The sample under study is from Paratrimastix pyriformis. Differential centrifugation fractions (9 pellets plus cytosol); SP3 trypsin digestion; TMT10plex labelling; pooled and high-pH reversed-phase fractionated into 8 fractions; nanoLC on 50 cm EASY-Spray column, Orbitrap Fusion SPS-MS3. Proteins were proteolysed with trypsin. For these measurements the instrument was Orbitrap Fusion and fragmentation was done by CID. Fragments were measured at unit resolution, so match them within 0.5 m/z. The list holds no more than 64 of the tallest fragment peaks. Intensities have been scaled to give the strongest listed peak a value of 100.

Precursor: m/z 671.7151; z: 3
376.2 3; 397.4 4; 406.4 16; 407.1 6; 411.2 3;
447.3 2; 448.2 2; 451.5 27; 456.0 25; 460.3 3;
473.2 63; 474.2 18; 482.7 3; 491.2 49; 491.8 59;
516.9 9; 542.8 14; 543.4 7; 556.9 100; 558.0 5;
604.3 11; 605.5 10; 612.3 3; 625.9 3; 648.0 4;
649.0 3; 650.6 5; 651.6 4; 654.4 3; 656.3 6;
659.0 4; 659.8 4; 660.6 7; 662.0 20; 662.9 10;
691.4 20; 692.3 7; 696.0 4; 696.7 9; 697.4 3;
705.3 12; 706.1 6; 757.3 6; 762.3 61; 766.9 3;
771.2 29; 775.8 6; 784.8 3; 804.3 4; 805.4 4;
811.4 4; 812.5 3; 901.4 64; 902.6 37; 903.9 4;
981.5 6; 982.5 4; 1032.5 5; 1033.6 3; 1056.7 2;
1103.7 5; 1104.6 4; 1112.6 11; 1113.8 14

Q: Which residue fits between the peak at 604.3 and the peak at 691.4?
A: The interval measures 87.1 and matches serine (S), residue mass 87.0.

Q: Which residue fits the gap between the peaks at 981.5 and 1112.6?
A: With a residue mass of 131.0, methionine (M) matches the gap of 131.1.

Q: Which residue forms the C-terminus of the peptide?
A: Lysine, symbol K.

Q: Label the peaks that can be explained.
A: 376.2: y1, 473.2: y2, 604.3: y3, 691.4: y4, 901.4: y6, 451.5: y6^2, 1032.5: y7, 516.9: y7^2, 1103.7: y8, 460.3: b2, 811.4: b5, 406.4: b5^2, 456.0: b6^2, 981.5: b7, 491.2: b7^2, 1112.6: b8, 556.9: b8^2, 662.0: b10^2, 705.3: b11^2, 771.2: b12^2, 656.3: b4-18, 474.2: y2 M+1, 692.3: y4 M+1, 812.5: b5 M+1, 902.6: y6 M+1, 982.5: b7 M+1, 1033.6: y7 M+1, 1104.6: y8 M+1

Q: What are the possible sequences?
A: (tmt)-TEITHVAMPISMPK(tmt) 0.99

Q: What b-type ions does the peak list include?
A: b2, b5, b6, b7, b8, b10, b11 and b12.

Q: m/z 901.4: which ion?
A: What appears at m/z 901.4 is y6, namely the last 6 residues (PISMPK), charge 1+.